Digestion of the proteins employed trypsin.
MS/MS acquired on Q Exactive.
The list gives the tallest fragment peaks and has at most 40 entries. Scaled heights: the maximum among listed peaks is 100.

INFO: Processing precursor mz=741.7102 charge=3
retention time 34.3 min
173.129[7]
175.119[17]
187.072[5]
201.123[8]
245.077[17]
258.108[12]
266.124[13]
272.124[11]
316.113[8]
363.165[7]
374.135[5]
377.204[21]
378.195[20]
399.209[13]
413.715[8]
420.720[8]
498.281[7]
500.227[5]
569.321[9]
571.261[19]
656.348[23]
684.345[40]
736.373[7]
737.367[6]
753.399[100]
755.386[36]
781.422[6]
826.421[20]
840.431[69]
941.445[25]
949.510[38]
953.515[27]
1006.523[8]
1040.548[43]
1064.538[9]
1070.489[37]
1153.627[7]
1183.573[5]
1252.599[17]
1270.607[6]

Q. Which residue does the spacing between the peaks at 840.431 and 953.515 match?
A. The spacing of 113.084 matches leucine or isoleucine (L/I), whose residue mass is 113.084.

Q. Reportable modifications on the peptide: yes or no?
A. None.

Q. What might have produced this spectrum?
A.
* HQSFALAADELSLSPSAVSHR, 0.99

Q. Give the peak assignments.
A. 173.129: int. LS-CO | 175.119: y1 | 187.072: int. AD | 201.123: int. LS | 245.077: int. DE | 258.108: int. AAD | 266.124: b2 | 272.124: int. SPS | 316.113: int. ADE | 363.165: int. QSF | 377.204: y7++ | 378.195: b7++ | 399.209: y3 | 413.715: b8++ | 420.720: y8++ | 498.281: y4 | 500.227: b4 | 569.321: y5 | 571.261: b5 | 656.348: y6 | 684.345: b6 | 736.373: y7-NH3 | 737.367: b7-H2O | 753.399: y7 | 755.386: b7 | 826.421: b8 | 840.431: y8 | 941.445: b9 | 953.515: y9 | 1040.548: y10 | 1070.489: b10 | 1153.627: y11 | 1183.573: b11 | 1252.599: b12-H2O | 1270.607: b12

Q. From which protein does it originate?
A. DNA-binding transcriptional regulator DsdC (dsdC, A0A2T9Q3C8), residues 29 to 49; number of other genes with the same peptide: 1.

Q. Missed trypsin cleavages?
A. None.

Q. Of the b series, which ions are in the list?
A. b2, b4, b5, b6, b7, b8, b9, b10, b11 and b12.